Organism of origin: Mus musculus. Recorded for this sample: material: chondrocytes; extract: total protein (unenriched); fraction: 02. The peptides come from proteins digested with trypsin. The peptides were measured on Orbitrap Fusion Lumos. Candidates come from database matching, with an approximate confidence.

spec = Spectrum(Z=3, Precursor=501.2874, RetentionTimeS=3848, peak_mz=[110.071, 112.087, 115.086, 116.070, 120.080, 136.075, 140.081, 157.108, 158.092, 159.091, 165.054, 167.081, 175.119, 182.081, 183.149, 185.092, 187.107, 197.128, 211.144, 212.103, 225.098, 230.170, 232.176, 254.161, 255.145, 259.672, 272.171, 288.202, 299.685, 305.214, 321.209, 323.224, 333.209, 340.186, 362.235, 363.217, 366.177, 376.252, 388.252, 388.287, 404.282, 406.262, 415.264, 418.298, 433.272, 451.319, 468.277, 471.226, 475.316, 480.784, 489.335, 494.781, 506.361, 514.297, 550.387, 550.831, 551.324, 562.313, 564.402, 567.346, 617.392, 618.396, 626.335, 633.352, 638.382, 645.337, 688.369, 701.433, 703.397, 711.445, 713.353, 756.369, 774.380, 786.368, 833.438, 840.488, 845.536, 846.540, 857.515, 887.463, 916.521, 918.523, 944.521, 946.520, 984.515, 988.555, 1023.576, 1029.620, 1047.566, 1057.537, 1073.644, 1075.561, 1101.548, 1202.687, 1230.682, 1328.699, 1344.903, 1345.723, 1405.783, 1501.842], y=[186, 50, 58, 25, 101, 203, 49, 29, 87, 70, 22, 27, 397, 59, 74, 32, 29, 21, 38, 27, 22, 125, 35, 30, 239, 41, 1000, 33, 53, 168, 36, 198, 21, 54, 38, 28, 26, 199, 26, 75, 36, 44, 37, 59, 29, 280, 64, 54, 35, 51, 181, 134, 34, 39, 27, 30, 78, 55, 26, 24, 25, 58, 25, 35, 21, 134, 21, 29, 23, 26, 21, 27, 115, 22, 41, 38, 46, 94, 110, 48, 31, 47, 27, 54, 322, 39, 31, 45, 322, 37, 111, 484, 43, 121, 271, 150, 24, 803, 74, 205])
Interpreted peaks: 175.119 is y1 +R; 272.171 is y2 +P; 514.297 is y4 +IE; 645.337 is y5 +M; 774.380 is y6 +E; 887.463 is y7 +L; 984.515 is y8 +P; 362.235 is b1 +[+304.2071]-G; 259.672 is b2(2+) +R; 857.515 is b5 +PLE; 988.555 is b6 +M; 494.781 is b6(2+); 551.324 is b7(2+) +I; 1230.682 is b8 +E; 157.108 is y1-H2O; 158.092 is y1-NH3; 254.161 is y2-H2O; 255.145 is y2-NH3; 756.369 is y6-H2O; 299.685 is b3-NH3(2+); 711.445 is b4-NH3; 840.488 is b5-NH3; 1202.687 is a8; 1501.842 is p; 340.186 is int(PLE); 471.226 is int(PLEM); 713.353 is int(PLEMIE); 112.087 is imm R-NH3; 305.214 is tag ion
Top hit: [+304.2071]-GRPLEMIEPR, firm, 99%
Modified residues: a TMTpro tag on the N-terminus | Elemental formula: C59[13C]7H113N17[15N]2O18S | Calculated monoisotopic mass: 1500.8407 Da | Source protein: Small ribosomal subunit protein uS9 (Rps16, P14131) | Position in protein: 36-45 | Organism: Mus musculus | Observed mass: 1500.840 Da | Peptide ends: one end was not made by the enzyme